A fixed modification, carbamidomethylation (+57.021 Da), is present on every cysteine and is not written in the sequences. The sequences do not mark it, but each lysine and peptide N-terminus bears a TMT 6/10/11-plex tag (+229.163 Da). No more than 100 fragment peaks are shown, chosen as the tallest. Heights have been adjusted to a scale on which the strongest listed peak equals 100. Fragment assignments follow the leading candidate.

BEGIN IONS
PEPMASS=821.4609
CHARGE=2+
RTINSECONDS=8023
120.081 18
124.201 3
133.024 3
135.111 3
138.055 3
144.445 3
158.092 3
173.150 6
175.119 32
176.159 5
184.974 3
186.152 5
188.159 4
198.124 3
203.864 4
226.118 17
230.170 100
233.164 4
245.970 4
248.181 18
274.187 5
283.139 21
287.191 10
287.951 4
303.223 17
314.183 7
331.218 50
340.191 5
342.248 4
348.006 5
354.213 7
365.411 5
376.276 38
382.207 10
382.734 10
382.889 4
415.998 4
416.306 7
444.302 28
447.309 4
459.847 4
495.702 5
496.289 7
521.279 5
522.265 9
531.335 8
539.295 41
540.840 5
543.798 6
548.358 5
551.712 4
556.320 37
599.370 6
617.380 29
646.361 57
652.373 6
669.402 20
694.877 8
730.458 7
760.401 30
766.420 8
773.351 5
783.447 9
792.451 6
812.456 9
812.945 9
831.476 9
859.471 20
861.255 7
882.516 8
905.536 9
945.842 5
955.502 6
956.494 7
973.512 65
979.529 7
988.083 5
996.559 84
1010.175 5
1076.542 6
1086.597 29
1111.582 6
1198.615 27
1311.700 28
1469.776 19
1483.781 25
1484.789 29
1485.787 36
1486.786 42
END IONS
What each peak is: y1 = 175.119 | y2 = 274.187 | y5 = 556.320 | y6 = 669.402 | y7 = 783.447 | y8 = 882.516 | y9 = 996.559 | y10 = 1111.582 | y11 = 1198.615 | b1 = 331.218 | b2 = 444.302 | b3 = 531.335 | b4 = 646.361 | b5 = 760.401 | b6 = 859.471 | b7 = 973.512 | b8 = 1086.597 | b10 = 1311.700 | y1-NH3 = 158.092 | y3-NH3 = 314.183 | y5-NH3 = 539.295 | y6-NH3 = 652.373 | y7-NH3 = 766.420 | y9-NH3 = 979.529 | b7-H2O = 955.502 | b7-NH3 = 956.494 | a1 = 303.223 | a2 = 416.306 | a6 = 831.476 | precursor-H2O++ = 812.456 | precursor-NH3++ = 812.945 | int. PQ-CO = 198.124 | int. PQ = 226.118 | int. PQG = 283.139 | int. PQGV = 382.207 | cleaved tag = 230.170
Candidate: TLSDNVNLPQGVR
Reliability: confident
Modified residues: only the fixed ones
Chemical formula: C67[13C]4H121N20[15N]O23
Monoisotopic mass: 1640.9049 Da
Precursor error: +1.4 ppm
Backbone bonds with an ion: 11 of 12
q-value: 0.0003
Organism: Homo sapiens
Residues whose order the peaks leave open: P9-Q10

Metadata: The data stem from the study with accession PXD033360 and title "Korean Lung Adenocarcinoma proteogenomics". Species: Homo sapiens. Sample details: material: lung tissue; clinical group: never-smoker lung adenocarcinoma without EGFR or ALK alteration; extract: tryptic peptides, high-pH reversed-phase fraction, global proteome; fraction: 14. Digestion: trypsin. The instrument was Q Exactive, and the fragmentation method was HCD.